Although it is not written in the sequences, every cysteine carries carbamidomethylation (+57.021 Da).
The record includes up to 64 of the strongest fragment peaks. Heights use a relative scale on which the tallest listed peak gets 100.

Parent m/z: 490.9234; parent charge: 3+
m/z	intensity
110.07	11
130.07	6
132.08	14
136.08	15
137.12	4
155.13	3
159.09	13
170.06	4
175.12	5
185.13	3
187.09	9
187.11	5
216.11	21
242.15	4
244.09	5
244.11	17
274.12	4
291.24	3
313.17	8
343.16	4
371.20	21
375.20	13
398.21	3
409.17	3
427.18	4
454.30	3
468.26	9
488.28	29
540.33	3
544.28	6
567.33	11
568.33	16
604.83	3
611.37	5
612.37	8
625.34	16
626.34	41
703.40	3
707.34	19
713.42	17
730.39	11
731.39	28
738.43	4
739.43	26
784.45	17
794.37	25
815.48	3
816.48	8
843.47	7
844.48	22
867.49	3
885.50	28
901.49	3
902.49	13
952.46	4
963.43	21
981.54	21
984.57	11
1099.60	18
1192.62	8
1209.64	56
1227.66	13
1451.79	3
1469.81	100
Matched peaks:
155.13  y1 +K[Label:13C(6)15N(2)]
291.24  y2 +K[Label:13C(6)15N(2)]
454.30  y3 +Y
612.37  y5 +SA
713.42  y6 +T
784.45  y7 +A
885.50  y8 +T
984.57  y9 +V
1099.60  y10 +D
1227.66  y11 +Q
244.11  b2 +GW
137.12  y1-H2O
867.49  y8-H2O
1209.64  y11-H2O
216.11  a2
343.16  int QDV
136.08  Imm-Y
159.09  Imm-W
Rank 1: GWQDVTATSAYK[Label:13C(6)15N(2)]K[Label:13C(6)15N(2)] 98%
PTMs: a heavy SILAC label on K12 and a heavy SILAC label on K13
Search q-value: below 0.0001
Protein match: Tumor protein D52 (TPD52, P55327)
Neutral mass: 1469.748 Da
Order not fixed by the main ion series: G1-W2, S9-A10

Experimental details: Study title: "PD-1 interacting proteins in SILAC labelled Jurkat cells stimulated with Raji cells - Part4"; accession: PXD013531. Taxonomy: Homo sapiens. Sample details: strain: Jurkat T cells with heavy-labelled Raji B cells; material: PD-1-OST affinity-purified complexes from cell lysate; extract: Strep-Tactin affinity purification. Cleavage enzyme: trypsin. The instrument was Orbitrap Fusion Lumos. Peaks come from MaxQuant's processed lists, in which most multiply charged fragments are given as 1+.